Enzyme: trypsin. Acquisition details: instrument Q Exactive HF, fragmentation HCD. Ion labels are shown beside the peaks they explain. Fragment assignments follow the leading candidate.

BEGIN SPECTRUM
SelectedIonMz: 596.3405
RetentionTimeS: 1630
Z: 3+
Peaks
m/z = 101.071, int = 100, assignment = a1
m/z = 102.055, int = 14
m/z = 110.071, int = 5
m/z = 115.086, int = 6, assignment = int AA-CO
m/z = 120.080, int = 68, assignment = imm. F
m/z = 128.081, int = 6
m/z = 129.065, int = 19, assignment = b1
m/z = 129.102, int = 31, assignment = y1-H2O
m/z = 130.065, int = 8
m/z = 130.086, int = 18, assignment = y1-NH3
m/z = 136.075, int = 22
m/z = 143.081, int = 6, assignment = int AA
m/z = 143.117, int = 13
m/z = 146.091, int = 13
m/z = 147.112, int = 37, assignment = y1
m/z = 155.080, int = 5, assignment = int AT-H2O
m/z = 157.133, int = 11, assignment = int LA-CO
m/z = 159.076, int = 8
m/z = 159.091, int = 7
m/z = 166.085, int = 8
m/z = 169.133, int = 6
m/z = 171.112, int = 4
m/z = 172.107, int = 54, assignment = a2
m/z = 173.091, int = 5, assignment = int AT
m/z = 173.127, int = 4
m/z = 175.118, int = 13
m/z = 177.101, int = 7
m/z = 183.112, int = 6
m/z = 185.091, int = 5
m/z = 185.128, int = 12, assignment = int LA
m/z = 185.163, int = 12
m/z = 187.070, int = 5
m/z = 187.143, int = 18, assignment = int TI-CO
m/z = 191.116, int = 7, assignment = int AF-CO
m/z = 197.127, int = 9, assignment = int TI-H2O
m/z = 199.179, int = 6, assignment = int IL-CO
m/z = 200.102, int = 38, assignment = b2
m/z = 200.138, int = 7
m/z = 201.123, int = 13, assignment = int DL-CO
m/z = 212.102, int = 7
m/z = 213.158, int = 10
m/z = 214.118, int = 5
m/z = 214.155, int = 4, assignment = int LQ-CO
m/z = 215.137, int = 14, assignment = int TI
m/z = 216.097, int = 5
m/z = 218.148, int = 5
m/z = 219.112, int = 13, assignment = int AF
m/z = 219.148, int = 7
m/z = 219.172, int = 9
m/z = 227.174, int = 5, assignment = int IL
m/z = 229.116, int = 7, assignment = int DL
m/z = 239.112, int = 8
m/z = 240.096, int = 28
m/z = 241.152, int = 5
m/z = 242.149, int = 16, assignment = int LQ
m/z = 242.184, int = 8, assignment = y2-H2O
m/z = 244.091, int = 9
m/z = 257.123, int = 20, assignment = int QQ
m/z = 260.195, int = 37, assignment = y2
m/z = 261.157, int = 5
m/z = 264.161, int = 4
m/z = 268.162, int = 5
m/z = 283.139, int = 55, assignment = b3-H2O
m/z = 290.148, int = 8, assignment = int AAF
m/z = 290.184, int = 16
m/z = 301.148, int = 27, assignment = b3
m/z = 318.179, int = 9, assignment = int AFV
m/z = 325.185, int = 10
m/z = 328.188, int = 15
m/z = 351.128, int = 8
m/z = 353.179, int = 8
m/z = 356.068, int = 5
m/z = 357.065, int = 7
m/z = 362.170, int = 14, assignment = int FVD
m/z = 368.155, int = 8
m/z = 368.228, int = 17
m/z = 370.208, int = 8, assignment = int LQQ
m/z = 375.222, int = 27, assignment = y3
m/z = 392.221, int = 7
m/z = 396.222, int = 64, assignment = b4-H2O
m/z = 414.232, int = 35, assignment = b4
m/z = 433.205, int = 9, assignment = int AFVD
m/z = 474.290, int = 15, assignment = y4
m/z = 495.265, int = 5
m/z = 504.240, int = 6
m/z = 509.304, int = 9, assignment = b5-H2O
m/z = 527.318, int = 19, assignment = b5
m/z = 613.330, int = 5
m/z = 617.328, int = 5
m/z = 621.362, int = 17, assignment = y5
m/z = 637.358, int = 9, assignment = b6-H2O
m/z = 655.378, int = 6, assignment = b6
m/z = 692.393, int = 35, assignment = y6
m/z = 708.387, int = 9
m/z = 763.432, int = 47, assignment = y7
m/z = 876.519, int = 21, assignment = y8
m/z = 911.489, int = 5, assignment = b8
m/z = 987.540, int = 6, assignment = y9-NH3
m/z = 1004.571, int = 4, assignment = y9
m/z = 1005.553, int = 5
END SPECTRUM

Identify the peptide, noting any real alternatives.
(+57.02)-AATILQQQLAAFVDLK
Estimated confidence: 0.85

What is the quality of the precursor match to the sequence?
The theoretical value, m/z 596.3402, yields a relative error of +0.4 ppm.